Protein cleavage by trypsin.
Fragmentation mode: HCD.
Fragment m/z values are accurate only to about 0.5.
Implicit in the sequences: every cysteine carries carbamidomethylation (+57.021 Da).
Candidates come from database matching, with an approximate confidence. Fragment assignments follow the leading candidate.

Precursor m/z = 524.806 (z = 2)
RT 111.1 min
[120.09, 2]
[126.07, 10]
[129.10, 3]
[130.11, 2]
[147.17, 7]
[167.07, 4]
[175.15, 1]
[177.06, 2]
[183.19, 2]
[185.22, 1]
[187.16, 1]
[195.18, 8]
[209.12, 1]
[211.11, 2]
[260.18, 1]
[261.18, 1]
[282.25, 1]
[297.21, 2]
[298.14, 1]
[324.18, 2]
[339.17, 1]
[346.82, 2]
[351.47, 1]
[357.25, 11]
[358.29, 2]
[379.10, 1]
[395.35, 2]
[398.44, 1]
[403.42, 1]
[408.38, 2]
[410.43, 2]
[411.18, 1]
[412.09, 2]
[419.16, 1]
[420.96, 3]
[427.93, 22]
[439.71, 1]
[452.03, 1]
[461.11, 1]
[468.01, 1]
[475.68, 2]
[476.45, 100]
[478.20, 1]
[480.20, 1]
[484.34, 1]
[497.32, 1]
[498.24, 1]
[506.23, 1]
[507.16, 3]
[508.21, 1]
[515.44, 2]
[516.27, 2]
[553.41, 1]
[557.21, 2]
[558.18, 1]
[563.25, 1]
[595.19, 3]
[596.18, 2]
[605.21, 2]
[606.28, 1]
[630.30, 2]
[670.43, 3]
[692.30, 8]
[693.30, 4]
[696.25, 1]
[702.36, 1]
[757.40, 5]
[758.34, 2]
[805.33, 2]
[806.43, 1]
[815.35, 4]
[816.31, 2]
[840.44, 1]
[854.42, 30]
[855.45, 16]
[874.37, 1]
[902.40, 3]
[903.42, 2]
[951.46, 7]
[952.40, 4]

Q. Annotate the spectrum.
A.
147.17  y1
357.25  y3
557.21  y5
670.43  y6
757.40  y7
854.42  y8
427.93  y8^2
951.46  y9
476.45  y9^2
195.18  b2
692.30  b7
902.40  b9
129.10  y1-H2O
167.07  a2
358.29  y3 isotope
693.30  b7 isotope
758.34  y7 isotope
855.45  y8 isotope
903.42  b9 isotope
952.40  y9 isotope

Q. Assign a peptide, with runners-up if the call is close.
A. PPPSLAEPLK, 0.99

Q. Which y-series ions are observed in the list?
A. y1, y3, y5, y6, y7, y8 and y9.

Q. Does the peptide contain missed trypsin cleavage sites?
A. The peptide contains none.

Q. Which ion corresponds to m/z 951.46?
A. The ion y9 gives the peak at m/z 951.46; it corresponds to the last 9 residues (PPSLAEPLK), charge 1+.